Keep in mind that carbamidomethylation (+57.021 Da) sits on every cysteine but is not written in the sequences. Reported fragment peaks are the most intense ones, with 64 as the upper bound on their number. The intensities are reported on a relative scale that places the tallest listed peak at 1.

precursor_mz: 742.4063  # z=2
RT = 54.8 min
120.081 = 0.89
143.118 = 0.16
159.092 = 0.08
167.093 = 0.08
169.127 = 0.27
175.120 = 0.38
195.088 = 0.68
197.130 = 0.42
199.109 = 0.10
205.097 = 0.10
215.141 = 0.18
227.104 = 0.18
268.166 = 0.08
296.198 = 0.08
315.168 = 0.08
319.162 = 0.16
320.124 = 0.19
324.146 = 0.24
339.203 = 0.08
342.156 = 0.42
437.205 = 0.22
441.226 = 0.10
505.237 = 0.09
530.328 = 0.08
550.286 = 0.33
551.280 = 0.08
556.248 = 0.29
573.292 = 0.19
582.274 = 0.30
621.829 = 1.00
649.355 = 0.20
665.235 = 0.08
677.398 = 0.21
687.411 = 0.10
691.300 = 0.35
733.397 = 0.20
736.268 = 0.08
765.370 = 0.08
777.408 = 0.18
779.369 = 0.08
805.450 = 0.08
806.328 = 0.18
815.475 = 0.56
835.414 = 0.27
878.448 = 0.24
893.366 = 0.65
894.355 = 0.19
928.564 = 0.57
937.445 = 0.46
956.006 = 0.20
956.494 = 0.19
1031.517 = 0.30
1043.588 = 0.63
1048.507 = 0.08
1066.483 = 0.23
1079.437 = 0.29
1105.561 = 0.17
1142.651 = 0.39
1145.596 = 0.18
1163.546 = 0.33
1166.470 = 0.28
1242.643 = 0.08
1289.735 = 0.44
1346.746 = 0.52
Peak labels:
* 175.120 = y1
* 687.411 = y7
* 815.475 = y9
* 928.564 = y10
* 1043.588 = y11
* 1142.651 = y12
* 1289.735 = y13
* 1346.746 = y14
* 195.088 = b2
* 342.156 = b3
* 441.226 = b4
* 556.248 = b5
* 324.146 = b3-H2O
* 167.093 = a2
* 733.397 = precursor-H2O++
* 120.081 = Imm-F
Call: HGFVDLGASGAAILR [99%]
PTMs: none
Molecular formula: C66H106N20O19
Calculated mass: 1482.7943 Da
Share of listed intensity explained: 39%
Backbone bonds with an ion: 8 of 14
Species: Brucella abortus
Further peaks fit a co-eluting peptide: FGDPECQVLMMR/2 at m/z 741.83, with b2 205.097, b3 320.124, y4 550.286, y5 649.355, y6 777.408, y7 937.445, y8 1066.483, y9 1163.546

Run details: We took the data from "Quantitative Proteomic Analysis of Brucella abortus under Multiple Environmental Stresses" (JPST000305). The material is from Brucella abortus. Digestion was done with trypsin. The data come from Q Exactive.